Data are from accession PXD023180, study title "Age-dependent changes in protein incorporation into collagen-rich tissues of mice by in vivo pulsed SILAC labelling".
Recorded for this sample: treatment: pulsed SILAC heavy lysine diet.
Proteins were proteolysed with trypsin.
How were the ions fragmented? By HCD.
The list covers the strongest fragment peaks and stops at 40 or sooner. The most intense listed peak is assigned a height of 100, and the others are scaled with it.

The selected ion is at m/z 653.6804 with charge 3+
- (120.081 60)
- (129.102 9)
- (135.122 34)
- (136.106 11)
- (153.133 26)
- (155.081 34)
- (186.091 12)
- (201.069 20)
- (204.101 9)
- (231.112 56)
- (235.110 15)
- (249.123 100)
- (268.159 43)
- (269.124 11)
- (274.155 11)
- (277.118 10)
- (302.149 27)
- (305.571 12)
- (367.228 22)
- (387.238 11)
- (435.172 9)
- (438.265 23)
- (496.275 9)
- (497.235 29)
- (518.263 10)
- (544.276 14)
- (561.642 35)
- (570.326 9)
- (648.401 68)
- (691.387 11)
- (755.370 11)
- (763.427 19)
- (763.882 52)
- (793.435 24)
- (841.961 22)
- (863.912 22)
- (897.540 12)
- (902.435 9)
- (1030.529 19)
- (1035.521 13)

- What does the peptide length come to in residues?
  17 amino acid residues.

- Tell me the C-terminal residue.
  Lysine (K).

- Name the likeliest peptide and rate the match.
  - EFPGFLENQK(+6)DPLAVDK(+6) 99%

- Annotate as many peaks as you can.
  imm(F): 120.081
y1-H2O+: 135.122
y1-NH3+: 136.106
y1+: 153.133
int(PG): 155.081
a2+: 249.123
y2+: 268.159
b2+: 277.118
int(FPG): 302.149
y3+: 367.228
y4+: 438.265
int(PLAVD): 496.275
int(PGFLE): 544.276
y15+++: 561.642
y10++: 570.326
y6+: 648.401
y12++: 691.387
y7+: 763.427
y14++: 793.435
y15++: 841.961
y8+: 897.540